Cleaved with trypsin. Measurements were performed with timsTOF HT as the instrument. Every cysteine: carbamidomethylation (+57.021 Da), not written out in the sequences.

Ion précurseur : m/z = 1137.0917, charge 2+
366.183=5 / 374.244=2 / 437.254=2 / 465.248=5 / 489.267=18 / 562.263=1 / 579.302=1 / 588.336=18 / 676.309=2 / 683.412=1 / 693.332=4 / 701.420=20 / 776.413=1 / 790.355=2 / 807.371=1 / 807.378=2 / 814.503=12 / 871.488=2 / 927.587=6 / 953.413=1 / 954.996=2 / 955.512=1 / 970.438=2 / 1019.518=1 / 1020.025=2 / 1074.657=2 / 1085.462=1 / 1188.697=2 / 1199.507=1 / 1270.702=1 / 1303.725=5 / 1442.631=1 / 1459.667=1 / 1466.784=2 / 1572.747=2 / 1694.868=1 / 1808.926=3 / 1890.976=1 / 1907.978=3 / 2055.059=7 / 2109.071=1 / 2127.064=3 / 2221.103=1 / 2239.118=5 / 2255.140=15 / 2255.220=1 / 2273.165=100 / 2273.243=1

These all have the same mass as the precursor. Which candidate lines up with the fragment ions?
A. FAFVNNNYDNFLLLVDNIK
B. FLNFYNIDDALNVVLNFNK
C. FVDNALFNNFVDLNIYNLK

The answer is FAFVNNNYDNFLLLVDNIK, option A. Matched ions (b and y): 25 for A, 1 for B and 3 for C.

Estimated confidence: 99%
Peak annotations: b3 at 366.183, y3 at 374.244, a4 at 437.254, b4 at 465.248, y4 at 489.267, b5-NH3 at 562.263, b5 at 579.302, y5 at 588.336, b6-NH3 at 676.309, y6-H2O at 683.412, b6 at 693.332, y6 at 701.420, b7-NH3 at 790.355, b7 at 807.378, y7 at 814.503, y8 at 927.587, b8-NH3 at 953.413, b8 at 970.438, y17-NH3++ at 1019.518, y17-NH3++ isotope at 1020.025, y9 at 1074.657, b9 at 1085.462, y10 at 1188.697, b10 at 1199.507, y11 at 1303.725, b12-NH3 at 1442.631, b12 at 1459.667, y12 at 1466.784, b13 at 1572.747, y14 at 1694.868, y15 at 1808.926, y16-NH3 at 1890.976, y16 at 1907.978, y17 at 2055.059, b18-H2O at 2109.071, b18 at 2127.064, parent at 2273.165